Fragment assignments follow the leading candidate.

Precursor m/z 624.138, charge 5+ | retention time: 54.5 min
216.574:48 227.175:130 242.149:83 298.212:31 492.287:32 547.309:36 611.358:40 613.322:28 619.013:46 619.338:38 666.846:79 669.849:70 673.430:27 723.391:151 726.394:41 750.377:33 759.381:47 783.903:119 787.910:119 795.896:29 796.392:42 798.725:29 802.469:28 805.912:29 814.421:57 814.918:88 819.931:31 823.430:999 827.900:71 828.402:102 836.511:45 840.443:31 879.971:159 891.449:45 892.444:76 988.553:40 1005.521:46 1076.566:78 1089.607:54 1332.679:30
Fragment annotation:
242.149  b3
547.309  y10(2+)
611.358  y5
669.849  y12(2+)
726.394  y13(2+)
783.903  y14(2+)
836.511  y7
840.443  y15(2+)
1076.566  b22(2+)
Interpretation: AAVLGENGRVLAGQTLDINMAGEPKPNRPK
P(correct): 0.90
Modifications: none
Monoisotopic mass: 3115.6561 Da
Intensity explained: 16%
Backbone bonds with an ion: 9 of 29
From protein: RNA-binding protein Raly (Raly, Q64012)
Neutral mass: 3115.654 Da

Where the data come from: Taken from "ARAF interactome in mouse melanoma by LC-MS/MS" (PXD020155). Sample organism: Mus musculus. Conditions of this sample: strain: NRAS-mutated mouse melanoma cells; material: cultured melanoma cells; medium: HAM F-12 with 10% fetal bovine serum; extract: anti-ARAF immunoprecipitation, on-bead tryptic digest. Proteins were digested with trypsin. The fragmentation method was HCD, and the measurements were made on Q Exactive HF-X.